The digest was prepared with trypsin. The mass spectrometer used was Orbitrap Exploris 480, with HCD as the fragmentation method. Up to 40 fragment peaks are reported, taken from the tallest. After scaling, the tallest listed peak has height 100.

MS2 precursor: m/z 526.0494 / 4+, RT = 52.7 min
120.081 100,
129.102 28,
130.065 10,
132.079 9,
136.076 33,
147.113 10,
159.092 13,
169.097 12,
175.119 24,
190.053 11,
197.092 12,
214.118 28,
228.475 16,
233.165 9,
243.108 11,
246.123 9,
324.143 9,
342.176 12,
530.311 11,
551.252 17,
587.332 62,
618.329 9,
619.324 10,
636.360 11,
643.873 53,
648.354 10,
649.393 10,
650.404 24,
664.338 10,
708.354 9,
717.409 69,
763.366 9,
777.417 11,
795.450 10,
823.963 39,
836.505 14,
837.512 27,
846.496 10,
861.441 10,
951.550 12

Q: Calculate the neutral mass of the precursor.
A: Mass (neutral) 2100.168 Da, computed as (m/z − 1.00728) × 4.

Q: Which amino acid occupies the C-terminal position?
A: Arginine, R.

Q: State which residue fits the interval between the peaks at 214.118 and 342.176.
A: The spacing comes out at 128.058. That corresponds to glutamine (Q), residue mass 128.059.

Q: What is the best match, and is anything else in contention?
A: VNQLGGVFINGRPLPNHIR
Est. probability: 99%

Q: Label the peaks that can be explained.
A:
175.119 → y1
636.360 → y5
846.496 → y7
530.311 → y9++
587.332 → y10++
643.873 → y11++
717.409 → y12++
795.450 → y14++
823.963 → y15++
214.118 → b2
342.176 → b3
619.324 → y5-NH3
197.092 → b2-NH3
243.108 → internal NQ
120.081 → immonium F

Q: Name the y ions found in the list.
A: y1, y5, y7, y9, y10, y11, y12, y14 and y15.

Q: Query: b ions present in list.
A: b2 and b3.